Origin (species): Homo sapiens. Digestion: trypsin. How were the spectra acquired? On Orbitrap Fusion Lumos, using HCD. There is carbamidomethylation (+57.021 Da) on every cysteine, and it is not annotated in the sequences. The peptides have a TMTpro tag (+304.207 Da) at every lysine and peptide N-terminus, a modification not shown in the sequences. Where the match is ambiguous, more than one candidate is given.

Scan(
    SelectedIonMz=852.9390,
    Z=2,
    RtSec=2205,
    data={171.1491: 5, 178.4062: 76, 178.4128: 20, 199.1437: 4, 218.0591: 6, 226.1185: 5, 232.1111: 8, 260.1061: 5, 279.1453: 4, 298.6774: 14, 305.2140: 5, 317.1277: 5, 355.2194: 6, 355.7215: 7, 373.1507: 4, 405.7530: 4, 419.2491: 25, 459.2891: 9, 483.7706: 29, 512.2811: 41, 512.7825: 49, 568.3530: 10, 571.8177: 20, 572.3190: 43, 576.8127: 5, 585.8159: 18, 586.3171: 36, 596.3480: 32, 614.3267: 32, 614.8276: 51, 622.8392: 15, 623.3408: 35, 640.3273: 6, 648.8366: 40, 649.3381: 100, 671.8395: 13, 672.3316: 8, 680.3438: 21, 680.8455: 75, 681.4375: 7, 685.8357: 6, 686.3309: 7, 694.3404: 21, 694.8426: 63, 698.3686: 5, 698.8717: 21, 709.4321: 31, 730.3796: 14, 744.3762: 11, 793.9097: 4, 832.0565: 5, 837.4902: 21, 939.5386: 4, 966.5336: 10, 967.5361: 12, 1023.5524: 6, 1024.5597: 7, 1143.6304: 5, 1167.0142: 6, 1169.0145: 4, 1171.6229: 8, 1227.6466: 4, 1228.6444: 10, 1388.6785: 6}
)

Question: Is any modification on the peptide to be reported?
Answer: No modifications to list.

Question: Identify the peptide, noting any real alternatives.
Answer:
  PGHLQEGFGCVVT	0.99

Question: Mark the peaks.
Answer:
b2: 459.2891
b3: 596.3480
b4: 709.4321
b5: 837.4902
b6: 966.5336
b6++: 483.7706
b7: 1023.5524
b7++: 512.2811
b8++: 585.8159
b9: 1227.6466
b9++: 614.3267
b10++: 694.3404
b8-H2O++: 576.8127
a3: 568.3530
a4: 681.4375
GCV internal: 317.1277
tag ion: 305.2140
b7++ iso1: 512.7825
b7 iso1: 1024.5597

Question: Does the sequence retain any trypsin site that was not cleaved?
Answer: No missed cleavages.